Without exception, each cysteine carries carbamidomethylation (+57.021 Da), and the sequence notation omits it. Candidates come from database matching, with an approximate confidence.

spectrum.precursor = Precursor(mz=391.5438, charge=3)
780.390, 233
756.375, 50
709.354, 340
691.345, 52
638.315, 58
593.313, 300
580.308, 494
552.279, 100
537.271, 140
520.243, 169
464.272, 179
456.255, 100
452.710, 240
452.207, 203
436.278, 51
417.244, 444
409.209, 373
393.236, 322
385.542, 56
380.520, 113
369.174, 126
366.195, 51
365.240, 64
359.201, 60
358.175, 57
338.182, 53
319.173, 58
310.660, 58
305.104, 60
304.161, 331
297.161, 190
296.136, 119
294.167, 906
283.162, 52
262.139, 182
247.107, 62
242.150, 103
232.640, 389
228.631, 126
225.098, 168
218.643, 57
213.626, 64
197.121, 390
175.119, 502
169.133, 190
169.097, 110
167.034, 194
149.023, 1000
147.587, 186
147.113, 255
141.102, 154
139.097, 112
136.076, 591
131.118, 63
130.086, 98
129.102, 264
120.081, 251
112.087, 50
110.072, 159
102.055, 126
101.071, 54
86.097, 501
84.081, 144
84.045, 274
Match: RHVAEYIER, confident
Modifications: none
Formula: C51H81N17O15
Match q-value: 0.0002
Observed mass: 1171.610 Da
Residues whose order the peaks leave open: R1-H2
Fragment annotation:
780.390, 233 <y6>
756.375, 50 <b6>
709.354, 340 <y5>
691.345, 52 <y5-18>
638.315, 58 <n/a>
593.313, 300 <b5>
580.308, 494 <y4>
552.279, 100 <n/a>
537.271, 140 <n/a>
520.243, 169 <n/a>
464.272, 179 <b4>
456.255, 100 <n/a>
452.710, 240 <n/a>
452.207, 203 <n/a>
436.278, 51 <a4>
417.244, 444 <y3>
409.209, 373 <n/a>
393.236, 322 <b3>
385.542, 56 <p-18^3>
380.520, 113 <n/a>
369.174, 126 <n/a>
366.195, 51 <n/a>
365.240, 64 <a3>
359.201, 60 <n/a>
358.175, 57 <n/a>
338.182, 53 <n/a>
319.173, 58 <n/a>
310.660, 58 <n/a>
305.104, 60 <n/a>
304.161, 331 <y2>
297.161, 190 <b5^2>
296.136, 119 <n/a>
294.167, 906 <b2>
283.162, 52 <n/a>
262.139, 182 <n/a>
247.107, 62 <n/a>
242.150, 103 <n/a>
232.640, 389 <b4^2>
228.631, 126 <n/a>
225.098, 168 <n/a>
218.643, 57 <n/a>
213.626, 64 <n/a>
197.121, 390 <b3^2>
175.119, 502 <y1>
169.133, 190 <n/a>
169.097, 110 <n/a>
167.034, 194 <n/a>
149.023, 1000 <n/a>
147.587, 186 <b2^2>
147.113, 255 <n/a>
141.102, 154 <n/a>
139.097, 112 <n/a>
136.076, 591 <imm. Y>
131.118, 63 <n/a>
130.086, 98 <n/a>
129.102, 264 <n/a>
120.081, 251 <n/a>
112.087, 50 <imm. R-17>
110.072, 159 <imm. H>
102.055, 126 <imm. E>
101.071, 54 <n/a>
86.097, 501 <imm. L/I>
84.081, 144 <n/a>
84.045, 274 <imm. E-18>

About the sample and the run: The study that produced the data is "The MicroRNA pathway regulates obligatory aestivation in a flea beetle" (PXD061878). Taxonomy: Psylliodes chrysocephalus. Sample conditions: material: whole body, adult females (pool of 4). Digestion: trypsin. Instrument used: Q Exactive. Fragmentation used: HCD.